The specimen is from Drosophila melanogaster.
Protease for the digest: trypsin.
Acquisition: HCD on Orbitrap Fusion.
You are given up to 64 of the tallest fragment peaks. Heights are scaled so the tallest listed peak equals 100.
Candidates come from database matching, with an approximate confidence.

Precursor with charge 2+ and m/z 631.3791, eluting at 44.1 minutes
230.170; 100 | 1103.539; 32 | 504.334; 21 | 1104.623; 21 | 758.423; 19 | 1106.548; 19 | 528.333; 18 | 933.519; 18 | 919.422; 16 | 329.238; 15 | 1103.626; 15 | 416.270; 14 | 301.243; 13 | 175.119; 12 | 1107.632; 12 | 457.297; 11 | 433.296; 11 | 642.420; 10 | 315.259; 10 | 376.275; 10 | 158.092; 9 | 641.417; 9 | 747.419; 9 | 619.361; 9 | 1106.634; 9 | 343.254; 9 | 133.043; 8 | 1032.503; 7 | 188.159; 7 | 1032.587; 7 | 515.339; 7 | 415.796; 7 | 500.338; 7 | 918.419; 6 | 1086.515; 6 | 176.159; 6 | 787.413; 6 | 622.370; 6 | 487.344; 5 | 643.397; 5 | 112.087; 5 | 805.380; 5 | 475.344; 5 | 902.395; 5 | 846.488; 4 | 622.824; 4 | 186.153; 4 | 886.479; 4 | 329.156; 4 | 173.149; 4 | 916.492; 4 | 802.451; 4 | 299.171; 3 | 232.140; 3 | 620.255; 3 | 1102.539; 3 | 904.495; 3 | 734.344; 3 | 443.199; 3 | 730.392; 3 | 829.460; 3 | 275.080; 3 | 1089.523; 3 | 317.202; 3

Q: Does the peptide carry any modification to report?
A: Yes, it carries a TMT 6/10/11-plex tag on the N-terminus and a TMT 6/10/11-plex tag on K8.

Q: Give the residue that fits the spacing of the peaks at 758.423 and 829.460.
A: A residue mass of 71.037, that of alanine (A), matches the observed gap of 71.037.

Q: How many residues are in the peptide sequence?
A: Length: 8 residues.

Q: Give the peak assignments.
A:
whole tag	230.170
a1	301.243
b1	329.238
y1	376.275
b2	416.270
y2	433.296
a3	487.344
y3	504.334
b3	515.339
y4	619.361
precursor-H2O²⁺	622.370
b4	643.397
y5-NH3	730.392
y5	747.419
b5	758.423
b6	829.460
y6	846.488
b7	886.479
y7-NH3	916.492
y7	933.519

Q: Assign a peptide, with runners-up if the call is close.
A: (+229.16)-VSVQDAGK(+229.16) [0.99]

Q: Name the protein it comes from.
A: Echinoid (ed, Q9BN17), residues 306 to 313; the same sequence is also encoded elsewhere (other genes: 2).